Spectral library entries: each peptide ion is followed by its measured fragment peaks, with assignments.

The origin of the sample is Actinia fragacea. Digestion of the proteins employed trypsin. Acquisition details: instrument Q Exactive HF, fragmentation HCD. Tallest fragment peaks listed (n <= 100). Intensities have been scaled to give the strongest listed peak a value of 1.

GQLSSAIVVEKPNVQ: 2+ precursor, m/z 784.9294
101.071=0.13 "imm. Q"
102.055=0.14 "imm. E"
110.071=0.27
115.087=0.25
120.080=0.11
129.102=0.37
130.050=0.09 "y1-NH3"
130.086=0.09
133.043=0.24
136.075=0.97
143.081=0.52
143.117=0.13
147.076=0.27 "y1"
147.112=0.27
167.081=0.12
169.060=0.16 "b2-NH3"
175.118=0.10
186.087=1.00 "b2"
199.107=0.11
201.086=0.15
201.123=0.17
203.103=0.10
212.103=0.24
213.159=0.09
215.138=0.13
227.102=0.19
228.133=0.12 "y2-H2O"
229.118=0.09 "y2-NH3"
231.097=0.16
232.074=0.10
235.143=0.14
238.118=0.09
240.133=0.19
242.149=0.09
246.144=0.13 "y2"
251.101=0.17
258.144=0.17
263.138=0.11
272.123=0.44
279.096=0.18
284.196=0.09 "int AIV"
297.107=0.13
299.170=0.25 "b3"
303.774=0.09
303.792=0.10
309.118=0.09
311.169=0.29 "int PNV"
312.154=0.09
341.181=0.16
343.160=0.20 "y3-NH3"
357.212=0.10 "int VEK"
359.191=0.16 "int LSSA"
363.201=0.15
386.202=0.15 "b4"
410.201=0.09
436.221=0.17
438.269=0.14
440.249=0.09
444.208=0.08
457.238=0.91 "y4"
491.224=0.12
509.232=0.11
526.258=0.16 "b6-H2O"
544.269=0.16 "b6"
557.321=0.15
568.307=0.21 "y5-NH3"
573.304=0.22
585.333=0.51 "y5"
589.297=0.26
639.343=0.09 "b7-H2O"
644.340=0.10
664.332=0.09
667.373=0.25
714.375=0.32 "y6"
766.440=0.20
793.371=0.13
794.373=0.14
813.440=0.55 "y7"
890.345=0.10
907.455=0.18
912.508=0.62 "y8"
942.493=0.09
954.939=0.11
955.439=0.14
1003.428=0.13
1008.502=0.10
1010.519=0.17
1011.526=0.22
1014.423=0.09
1025.591=0.41 "y9"
1064.516=0.13
1065.527=0.32
1082.496=0.10
1096.631=0.12 "y10"
1183.657=0.15 "y11"
1191.608=0.16
1225.551=0.25
1270.692=0.18 "y12"
1297.590=0.12
1383.779=0.09 "y13"
ID confidence: very high

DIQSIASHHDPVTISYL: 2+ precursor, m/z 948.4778
101.071=0.12 "imm. Q"
120.081=0.03
129.103=0.10
136.076=0.22 "imm. Y"
143.118=0.03
159.092=0.07
169.134=0.03 "int PV-CO"
187.144=0.04 "int TI-CO"
197.129=0.03 "int PV"
198.088=0.04 "int QS-H2O"
201.124=0.26 "a2"
210.180=0.11
215.139=0.05 "int TI"
216.098=0.05 "int QS"
223.108=0.22 "int SY-CO"
229.118=0.13 "b2"
251.103=0.21 "int SY"
273.120=0.03
280.166=0.09 "int PVT-H2O"
284.161=0.04 "int TIS-H2O"
295.166=0.18 "y2"
298.176=0.05 "int PVT"
302.171=0.06 "int TIS"
303.791=0.04
307.144=0.04
312.155=0.03 "int DPV"
329.182=0.03 "a3"
341.182=0.04
346.176=0.04
357.177=0.11 "b3"
382.198=0.06 "y3"
390.152=0.05 "int HHD"
426.198=0.19 "b4-H2O"
444.209=0.13 "b4"
447.224=0.03
454.268=0.03
477.185=0.04 "int SHHD"
480.281=0.04
498.293=0.03 "int PVTIS"
511.288=0.03
518.172=0.03
539.281=0.07 "b5-H2O"
548.221=0.06
552.756=0.25 "b10++"
569.770=0.03
578.279=0.03
587.288=0.04
599.229=0.03
601.283=0.16 "b11++"
613.295=0.06
617.239=0.04
628.329=0.03 "b6"
636.820=0.21
650.817=0.38 "b12++"
670.330=0.03 "y12++"
678.832=0.04
679.332=0.09
683.328=0.04
683.829=0.05
687.343=0.06
692.335=1.00 "b13-H2O++"
701.342=0.17 "b13++"
709.351=0.05
726.375=0.07
734.880=0.07
743.882=0.06
748.334=0.03
748.878=0.18 "b14-H2O++"
757.881=0.07 "b14++"
783.388=0.05
787.397=0.03
792.392=0.54 "b15-H2O++"
801.399=0.14 "b15++"
827.380=0.07
834.409=0.04
852.418=0.04 "b8"
869.420=0.03
873.923=0.04 "b16-H2O++"
874.423=0.06 "b16-NH3++"
940.465=0.03
958.474=0.03
961.481=0.03 "a9"
989.476=0.10 "b9"
1027.493=0.08
1045.507=0.03
1086.497=0.03 "b10-H2O"
1104.505=0.40 "b10"
1158.595=0.03
1181.596=0.03 "y10"
1268.625=0.04 "y11"
1300.626=0.12 "b12"
1339.661=0.10 "y12"
1357.646=0.03
1383.655=0.08 "b13-H2O"
1402.700=0.04
1496.729=0.03
1514.754=0.04 "b14"
1539.763=0.03
1583.766=0.06 "b15-H2O"
1602.803=0.03
ID confidence: very high

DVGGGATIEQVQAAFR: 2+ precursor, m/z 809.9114
101.071=0.05 "imm. Q"
104.053=0.18
105.385=0.05
110.071=0.12
120.080=0.34 "imm. F"
129.065=0.06 "int GA"
129.102=0.21
130.085=0.05
136.075=0.11
143.117=0.06
147.112=0.16
159.091=0.08
169.096=0.06
171.112=0.05
172.071=0.06 "int GGG"
173.128=0.07
175.118=0.17 "y1"
183.148=0.06
187.107=0.42 "a2"
199.107=0.05
200.138=0.07 "int QV-CO"
201.122=0.07
209.091=0.10
212.102=0.06
215.102=0.16 "b2"
215.112=0.05
215.138=0.05 "int TI"
216.096=0.05
226.118=0.12
227.101=0.06
228.134=0.06 "int QV"
229.117=0.05
243.108=0.10 "int GGGA"
243.144=0.12
244.128=0.14 "a3"
263.138=0.07
272.122=0.06 "b3"
276.134=0.05
279.133=0.11
286.139=0.10
300.136=0.05
303.176=0.07
303.789=0.08
322.185=0.10 "y2"
326.144=0.10
329.145=0.06 "b4"
332.159=0.05
340.124=0.05
340.159=0.05
341.144=0.07
344.156=0.08
357.175=0.05 "int EQV"
358.133=0.05
358.170=0.29
365.218=0.05
371.228=0.05
393.222=0.19 "y3"
412.183=0.05
417.176=0.05
418.179=0.06
429.208=0.08 "a6"
439.228=0.09
445.241=0.05
457.202=0.07 "b6"
464.260=0.22 "y4"
540.237=0.13 "b7-H2O"
558.247=0.08 "b7"
575.288=0.05 "y5-NH3"
592.318=0.28 "y5"
637.371=0.05
653.321=0.10 "b8-H2O"
691.383=0.29 "y6"
693.857=0.06 "y14-H2O++"
724.340=0.12
801.408=0.07
819.441=0.41 "y7"
851.426=0.05
930.471=0.06 "y8-H2O"
931.456=0.05 "y8-NH3"
948.485=1.00 "y8"
964.473=0.08
965.471=0.15
1050.559=0.08
1055.507=0.05
1061.568=0.47 "y9"
1111.547=0.05
1112.542=0.08
1142.551=0.05
1162.617=0.64 "y10"
1233.643=0.11 "y11"
1242.622=0.06
1259.688=0.08
1260.699=0.24
1261.686=0.10
1290.661=0.10 "y12"
1300.621=0.07
1301.603=0.05
1375.713=0.11
1404.711=0.20 "y14"
1598.663=0.05
ID confidence: very high

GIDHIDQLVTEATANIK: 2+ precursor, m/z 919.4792
102.218=0.15
110.071=0.52 "imm. H"
115.086=0.19
126.055=0.15
126.989=0.13
128.887=0.14
129.102=0.22 "y1-H2O"
130.086=0.20 "y1-NH3"
131.592=0.12
136.075=0.26
137.313=0.13
143.117=0.26 "a2"
147.112=0.58 "y1"
156.076=0.16
159.090=0.28
169.133=0.13
171.112=0.16 "b2"
173.816=0.12
198.561=0.13
200.138=0.19
201.122=0.19 "int VT"
211.144=0.21
213.086=0.22
215.137=0.14
226.118=0.40
240.097=0.15
243.133=0.20
244.091=0.14 "int DQ"
258.107=0.41
260.196=0.28 "y2"
300.154=0.33
303.777=0.27
325.186=0.27
330.165=0.19 "int VTE"
341.144=0.29
341.215=0.16 "int QLV"
342.200=0.17
344.122=0.16
353.180=0.25
366.174=0.19 "int IDH"
371.190=0.16
374.238=0.38 "y3"
395.202=0.44 "a4"
397.171=0.15
423.195=1.00 "b4"
440.211=0.17
441.212=0.20
443.249=0.16 "int LVTE"
445.274=0.22 "y4"
452.287=0.13
475.221=0.20
477.217=0.42
508.284=0.47 "a5"
536.279=0.38 "b5"
546.320=0.22 "y5"
547.284=0.17
584.981=0.13
617.359=0.26 "y6"
651.306=0.43 "b6"
681.349=0.16
688.343=0.30 "b13-H2O++"
697.329=0.44
712.352=0.14
746.400=0.16 "y7"
748.406=0.21
758.413=0.21
776.916=0.56 "y14++"
777.408=0.21
779.360=0.42 "b7"
798.366=0.17
833.876=0.35
837.940=0.14
847.445=0.49 "y8"
876.457=0.17
892.446=0.58 "b8"
893.437=0.17
910.476=0.25 "p-H2O++"
910.958=0.26 "p-NH3++"
912.424=0.15
935.170=0.15
946.511=0.47 "y9"
991.511=0.47 "b9"
1044.562=0.22
1059.596=0.36 "y10"
1187.660=0.25 "y11"
1221.594=0.24 "b11"
1240.683=0.98
1240.843=0.18
1302.683=0.80 "y12"
1354.709=0.15
1375.657=0.18 "b13-H2O"
1415.757=0.35 "y13"
1441.628=0.27
1464.716=0.17 "b14"
1578.746=0.16 "b15"
ID confidence: very high

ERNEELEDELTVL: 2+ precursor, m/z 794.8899
101.071=0.05
102.056=0.27 "a1"
120.081=0.15
127.162=0.05
129.102=0.14
130.087=0.04
132.102=0.05 "y1"
133.043=0.05
136.076=0.11
147.113=0.14
155.118=0.07
173.129=0.33 "int TV-CO"
183.113=0.04 "int TV-H2O"
183.149=0.08
185.092=0.10
197.129=0.20 "int LT-H2O"
200.139=0.04
201.124=0.35 "int TV"
202.083=0.04
210.116=0.09
210.128=0.04
211.144=0.06
215.139=0.14 "int LT"
217.082=0.05 "int ED-CO"
218.150=0.08
225.124=0.08 "int EL-H2O"
228.135=0.05
229.119=0.07
230.078=0.04
231.171=0.38 "y2"
243.134=0.10 "int EL"
245.077=0.32 "int ED"
258.145=0.05
263.139=0.04
276.156=0.06
280.166=0.07
298.177=0.16
308.160=0.12
314.208=0.04 "y3-H2O"
326.171=0.10
332.218=0.04 "y3"
356.109=0.06 "int EDE-H2O"
358.161=0.11 "int LED"
367.197=0.04
374.119=0.08 "int EDE"
389.145=0.06
389.239=0.07
407.156=0.05
423.188=0.07
441.197=0.12
459.209=0.04 "int DELT"
492.245=0.07
508.221=0.19 "b8++"
529.237=0.15 "b4"
547.309=0.06
558.744=0.07
563.734=0.04 "b9-H2O++"
570.240=0.06
572.740=0.26 "b9++"
606.278=0.05
607.318=0.06
629.279=0.04 "b10++"
630.287=0.04 "a5"
640.273=0.04 "b5-H2O"
649.284=0.05
658.279=0.24 "b5"
661.794=0.08
670.801=0.20 "b11-H2O++"
679.808=0.26 "b11++"
706.337=0.14
737.883=0.11
743.368=0.06 "a6"
753.348=0.05 "b6-H2O"
771.363=0.35 "b6"
844.476=0.19
856.455=0.09
872.409=0.04 "a7"
882.393=0.08 "b7-H2O"
900.406=0.46 "b7"
926.471=0.04
976.519=0.04
997.418=0.09 "b8-H2O"
1015.430=0.62 "b8"
1035.541=0.05
1072.540=0.06
1090.565=0.06
1116.476=0.06 "a9"
1126.460=0.11 "b9-H2O"
1144.474=1.00 "b9"
1177.597=0.14
1211.547=0.04
1229.567=0.11 "a10"
1230.555=0.08
1257.558=0.30 "b10"
1314.583=0.12
1322.577=0.05
1330.612=0.11 "a11"
1340.594=0.82 "b11-H2O"
1358.607=0.26 "b11"
1377.704=0.06
ID confidence: very high

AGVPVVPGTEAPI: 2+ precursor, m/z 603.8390
101.071=0.14 "a2"
102.055=0.17 "imm. E"
104.053=0.41
110.071=0.13
116.070=0.08
120.080=0.58
127.087=0.07
129.102=0.31
130.065=0.09
130.086=0.14
132.101=0.06 "y1"
133.042=0.08
133.060=0.10
136.075=0.40
141.102=0.12
143.117=0.18
147.076=0.08
147.112=0.24
155.081=0.14
159.091=0.25
169.096=0.16
169.132=0.18
171.112=0.09
175.118=0.12
183.112=0.11
183.148=0.11
185.127=0.07
197.127=0.32
200.138=0.15 "a3"
201.085=0.11
201.105=0.07
201.122=0.27
210.130=0.32
211.143=0.06 "y2-H2O"
212.102=0.06
213.086=0.23
215.138=0.24
217.132=0.15
228.133=0.20 "b3"
229.117=0.08
229.154=1.00 "y2"
233.127=0.09
241.081=0.06
243.132=0.11
244.091=0.06
245.127=0.17
249.122=0.15
256.128=0.13
263.137=0.08
277.117=0.15
296.195=0.21
297.189=0.07 "a4"
300.189=0.07 "y3"
302.131=0.07
302.148=0.37
303.783=0.12
316.148=0.08
317.024=0.06
321.154=0.07
325.185=0.31 "b4"
326.169=0.08
327.201=0.08
331.195=0.07
339.164=0.12
341.215=0.07
349.148=0.08
367.159=0.09
367.231=0.10
373.186=0.08
385.170=0.21
387.237=0.30
389.188=0.19
389.215=0.09
391.160=0.06
396.258=0.14 "a5"
415.231=0.22
424.253=0.37 "b5"
428.210=0.15
432.254=0.06
438.196=0.15
441.196=0.07
456.206=0.39
458.275=0.11
486.268=0.14
495.326=0.17 "a6"
504.241=0.09
523.320=0.15 "b6"
537.791=0.09
538.292=0.24
555.272=0.07
634.386=0.10
635.790=0.14
684.351=0.37 "y7"
749.411=0.17
751.389=0.09
862.494=0.13
924.435=0.06
930.504=0.06
977.520=0.20
1074.574=0.14
ID confidence: very high